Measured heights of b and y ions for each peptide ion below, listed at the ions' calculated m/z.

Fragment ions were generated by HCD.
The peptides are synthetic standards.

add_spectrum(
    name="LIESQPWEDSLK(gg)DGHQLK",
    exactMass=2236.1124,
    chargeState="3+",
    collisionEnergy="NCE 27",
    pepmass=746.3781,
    productMz=[147.113,227.175,260.197,356.218,571.309,582.336,697.363,785.386,833.913,897.942,939.501,941.458,1005.979,1052.585,1062.521,1139.617,1254.644,1383.686],
    height=[8.00,30.00,4.00,9.00,6.00,6.00,10.00,3.00,100.00,5.00,9.00,17.00,42.99,4.00,8.00,7.00,7.00,5.00],
    assignment=["y1","b2","y2","b3","b5","y5","y6","y12^2","y13^2","y14^2","y7","y15^2","y16^2","y8","y17^2","y9","y10","y11"]
)

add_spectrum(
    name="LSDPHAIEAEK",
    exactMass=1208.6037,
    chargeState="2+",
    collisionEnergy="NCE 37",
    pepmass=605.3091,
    productMz=[147.113,201.123,276.155,316.150,347.193,399.211,413.203,447.738,476.235,505.251,532.256,548.767,550.262,589.319,621.299,660.356,734.383,797.415,863.426,894.468,934.463,1009.495,1063.505,1096.527],
    height=[56.01,12.00,16.00,8.00,32.01,100.00,2.00,89.99,23.00,3.00,6.00,6.00,10.00,31.01,20.00,81.98,7.00,32.01,7.00,35.01,4.00,3.00,1.00,4.00],
    assignment=["y1","b2","y2","b3","y3","y7^2","b4","y8^2","y4","y9^2","b10^2","y10^2","b5","y5","b6","y6","b7","y7","b8","y8","b9","y9","b10","y10"]
)

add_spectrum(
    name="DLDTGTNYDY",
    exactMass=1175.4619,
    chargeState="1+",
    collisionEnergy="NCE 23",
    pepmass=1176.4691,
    productMz=[297.108,344.145,445.193,460.171,502.214,574.214,603.262,675.262,717.305,732.284,833.331,880.368,948.358,995.395],
    height=[2.00,3.00,9.00,5.00,7.00,7.00,64.01,13.00,31.01,21.00,29.00,100.00,16.00,37.01],
    assignment=["y2","b3","b4","y3","b5","y4","b6","y5","b7","y6","y7","b8","y8","b9"]
)

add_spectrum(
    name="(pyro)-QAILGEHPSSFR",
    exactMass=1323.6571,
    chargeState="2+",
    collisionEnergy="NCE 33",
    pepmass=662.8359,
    productMz=[175.119,296.160,322.187,365.685,409.245,415.214,430.206,458.717,466.266,496.251,515.259,571.801,593.304,595.309,730.363,732.367,859.406,916.427,1029.511,1142.595],
    height=[15.00,11.00,2.00,21.00,10.00,3.00,2.00,16.00,14.00,7.00,24.00,5.00,100.00,1.00,29.00,16.00,8.00,40.99,10.00,2.00],
    assignment=["y1","b3","y2","y6^2","b4","b8^2","y7^2","y8^2","b5","y4","y9^2","y10^2","y5","b6","y6","b7","y7","y8","y9","y10"]
)

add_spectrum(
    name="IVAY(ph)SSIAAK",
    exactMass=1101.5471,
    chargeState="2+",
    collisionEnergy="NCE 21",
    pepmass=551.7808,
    productMz=[147.113,213.160,218.150,284.197,289.187,445.705,489.303,495.239,527.227,576.335,819.365,885.412,890.402,956.449,989.470],
    height=[2.00,40.99,1.00,4.00,2.00,18.01,1.00,20.00,2.00,5.00,8.00,1.00,100.00,1.00,6.00],
    assignment=["y1","b2","y2","b3","y3","y8^2","y5","y9^2","b4","y6","y7","b8","y8","b9","y9"]
)

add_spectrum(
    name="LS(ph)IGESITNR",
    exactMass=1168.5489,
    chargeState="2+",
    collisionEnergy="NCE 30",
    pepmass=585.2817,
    productMz=[175.119,281.090,289.162,390.210,445.241,503.294,590.326,719.368,776.390,889.474,1056.472],
    height=[6.00,9.00,5.00,20.00,2.00,11.00,54.98,15.00,100.00,21.00,6.00],
    assignment=["y1","b2","y2","y3","y8^2","y4","y5","y6","y7","y8","y9"]
)

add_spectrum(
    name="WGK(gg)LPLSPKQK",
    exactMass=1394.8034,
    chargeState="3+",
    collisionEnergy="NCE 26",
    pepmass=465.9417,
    productMz=[147.113,244.108,250.663,275.171,294.179,300.169,348.695,399.248,403.266,405.237,448.753,455.790,486.246,500.319,576.859,587.351,599.330,605.369,625.356,696.383,700.435,797.488,809.467,896.499,910.572],
    height=[16.00,7.00,28.00,8.00,21.00,8.00,11.00,62.01,7.00,7.00,8.00,43.99,12.00,83.01,37.01,96.00,37.99,100.00,11.00,9.00,26.00,68.02,13.00,6.00,12.00],
    assignment=["y1","b2","y4^2","y2","y5^2","b4^2","b5^2","y7^2","y3","b6^2","b7^2","y8^2","b3","y4","y9^2","y5","b4","y10^2","b10^2","b5","y6","y7","b6","b7","y8"]
)

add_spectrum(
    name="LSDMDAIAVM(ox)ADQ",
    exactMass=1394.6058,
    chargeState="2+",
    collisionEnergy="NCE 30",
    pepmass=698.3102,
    productMz=[147.076,201.123,262.103,316.150,333.140,447.191,480.176,562.218,579.244,633.255,650.281,746.339,763.365,817.376,916.444],
    height=[100.00,11.00,60.01,31.01,24.00,5.00,72.02,18.01,20.00,58.98,40.99,21.00,8.00,18.99,9.00],
    assignment=["y1","b2","y2","b3","y3","b4","y4","b5","y5","b6","y6","b7","y7","b8","b9"]
)

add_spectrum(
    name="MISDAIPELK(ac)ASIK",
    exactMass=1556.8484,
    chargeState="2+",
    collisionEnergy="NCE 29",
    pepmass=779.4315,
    productMz=[245.132,332.164,447.191,464.279,518.228,588.372,631.312,701.456,830.498,927.551,1040.635,1111.672,1313.731],
    height=[12.00,4.00,7.00,5.00,40.99,8.00,8.00,7.00,2.00,100.00,8.00,2.00,7.00],
    assignment=["b2","b3","b4","y8^2","b5","y5","b6","y6","y7","y8","y9","y10","y12"]
)

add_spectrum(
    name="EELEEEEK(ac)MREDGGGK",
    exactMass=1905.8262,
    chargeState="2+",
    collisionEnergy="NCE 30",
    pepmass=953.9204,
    productMz=[147.113,204.134,259.092,261.156,318.177,372.177,433.204,501.219,562.247,630.262,639.293,718.348,759.304,768.336,824.878,849.388,1019.494,1148.536,1406.622,1535.664,1589.664],
    height=[12.00,11.00,100.00,7.00,98.00,41.99,23.00,14.00,7.00,7.00,8.00,28.00,10.00,31.01,39.99,35.01,32.01,37.99,34.01,14.00,10.00],
    assignment=["y1","y2","b2","y3","y4","b3","y5","b4","y6","b5","y11^2","y7","b6","y13^2","y14^2","y8","y9","y10","y12","y13","b12"]
)